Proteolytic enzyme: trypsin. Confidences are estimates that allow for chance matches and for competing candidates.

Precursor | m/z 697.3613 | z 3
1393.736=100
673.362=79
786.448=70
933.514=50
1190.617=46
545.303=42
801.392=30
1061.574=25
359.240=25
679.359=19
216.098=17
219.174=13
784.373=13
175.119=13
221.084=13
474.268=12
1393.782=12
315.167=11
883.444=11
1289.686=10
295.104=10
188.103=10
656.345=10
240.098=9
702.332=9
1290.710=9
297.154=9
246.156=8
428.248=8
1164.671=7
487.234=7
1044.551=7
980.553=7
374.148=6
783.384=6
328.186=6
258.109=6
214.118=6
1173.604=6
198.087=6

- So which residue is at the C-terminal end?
  R, that is, arginine.

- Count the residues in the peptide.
  Length: 18 residues.

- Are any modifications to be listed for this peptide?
  Yes, list carbamidomethylation on C5.

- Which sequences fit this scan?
    NTVLC(cam)NVVEQFLQADLAR (0.99)

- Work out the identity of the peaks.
  175.119  y1
188.103  a2
198.087  b2-H2O
214.118  int. NV
216.098  b2
240.098  int. EQ-H2O
246.156  y2
258.109  int. EQ
297.154  b3-H2O
315.167  b3
328.186  int. VVE
359.240  y3
374.148  int. C(cam)NV
428.248  b4
474.268  y4
487.234  int. VLC(cam)N
545.303  y5
673.362  y6
783.384  b7-H2O
786.448  y7
801.392  b7
933.514  y8
1044.551  y9-NH3
1061.574  y9
1190.617  y10
1289.686  y11

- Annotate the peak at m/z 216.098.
  m/z 216.098 is labelled b2, which refers to the first 2 residues (NT), charge 1+.